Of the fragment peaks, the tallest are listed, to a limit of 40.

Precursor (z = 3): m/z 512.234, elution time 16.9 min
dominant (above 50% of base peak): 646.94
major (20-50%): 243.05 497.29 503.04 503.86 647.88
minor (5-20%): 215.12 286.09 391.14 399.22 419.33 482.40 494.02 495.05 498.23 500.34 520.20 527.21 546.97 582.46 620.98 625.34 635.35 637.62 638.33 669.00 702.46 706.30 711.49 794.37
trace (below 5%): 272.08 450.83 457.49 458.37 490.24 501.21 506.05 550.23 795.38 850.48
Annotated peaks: [(520.20, "y4"), (635.35, "y5 +D"), (646.94, "y10++"), (243.05, "b2 +QN"), (450.83, "b7++"), (215.12, "a2 or y2-NH3")]
Putative peptide: QNLERVC[Carbamidomethyl]DQC[Carbamidomethyl]GR
Reliability: 90%
Next best: nothing close
PTMs: carbamidomethylation on C7 and carbamidomethylation on C10
Formula: C58H99N23O22S2
Intensity explained: 30%
Bonds covered: 3 of 11
Neutral mass: 1533.680 Da
Order taken from the database: Q1-N2, L3-C7, Q9-R12

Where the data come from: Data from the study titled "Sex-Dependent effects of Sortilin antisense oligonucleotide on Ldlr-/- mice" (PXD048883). This sample is of Mus musculus origin. Sample details: material: aortic arch; genotype: Ldlr knockout; medium: high-fat diet; time: 15 weeks of treatment; treatment: control antisense oligonucleotide (ASO-CT). Proteolysis: trypsin. Acquisition: CID on Orbitrap Fusion Lumos. Fragment masses are of low resolution, good to about 0.5 m/z.